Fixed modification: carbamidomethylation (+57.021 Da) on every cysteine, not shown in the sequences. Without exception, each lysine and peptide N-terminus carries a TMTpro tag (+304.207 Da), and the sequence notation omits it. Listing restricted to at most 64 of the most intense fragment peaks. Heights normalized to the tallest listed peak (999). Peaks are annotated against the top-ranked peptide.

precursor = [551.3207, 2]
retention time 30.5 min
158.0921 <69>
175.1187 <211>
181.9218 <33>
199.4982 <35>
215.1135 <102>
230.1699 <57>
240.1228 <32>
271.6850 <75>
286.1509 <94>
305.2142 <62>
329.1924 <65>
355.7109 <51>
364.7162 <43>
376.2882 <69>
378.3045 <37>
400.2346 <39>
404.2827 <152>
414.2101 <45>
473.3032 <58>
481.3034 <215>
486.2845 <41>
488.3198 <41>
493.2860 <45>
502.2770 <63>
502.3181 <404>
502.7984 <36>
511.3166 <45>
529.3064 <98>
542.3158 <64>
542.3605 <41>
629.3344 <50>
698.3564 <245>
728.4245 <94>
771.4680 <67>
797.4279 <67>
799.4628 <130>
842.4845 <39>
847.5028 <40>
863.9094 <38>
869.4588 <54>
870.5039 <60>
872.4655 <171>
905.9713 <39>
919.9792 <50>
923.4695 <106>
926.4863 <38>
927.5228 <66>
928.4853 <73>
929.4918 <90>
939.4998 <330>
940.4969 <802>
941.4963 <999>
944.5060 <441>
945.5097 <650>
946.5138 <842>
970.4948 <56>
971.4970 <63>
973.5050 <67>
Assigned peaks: 175.1187 y1 +R, 629.3344 y7, 698.3564 y8 +S[Dehydrated], 404.2827 b1 +V, 473.3032 b2 +S[Dehydrated], 728.4245 b5 +PTG, 799.4628 b6 +A, 870.5039 b7 +A, 927.5228 b8 +G, 158.0921 y1-17, 215.1135 y2-17, 286.1509 y3-17, 414.2101 y5-17, 376.2882 a1, 542.3605 a3, 771.4680 a6, 542.3158 prec-18^2, 305.2142 tag ion
Sequence: VS[Dehydrated]PTGAAGR, probable, 90%
Formula: C41[13C]7H81N13[15N]2O14 | Theoretical neutral mass: 1100.6263 Da | Explained intensity: 21% | Bonds covered: 6 of 8 | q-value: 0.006 | Order not shown by the fragments: P3-G5

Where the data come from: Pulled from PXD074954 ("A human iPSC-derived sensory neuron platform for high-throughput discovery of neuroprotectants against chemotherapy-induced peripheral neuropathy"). Sample: Homo sapiens. Experimental condition: run type: fraction series; extract: Fe-NTA phosphopeptide enrichment; fraction: 11. The protease here was trypsin. The measurements used Orbitrap Ascend as the mass spectrometer and HCD for fragmentation.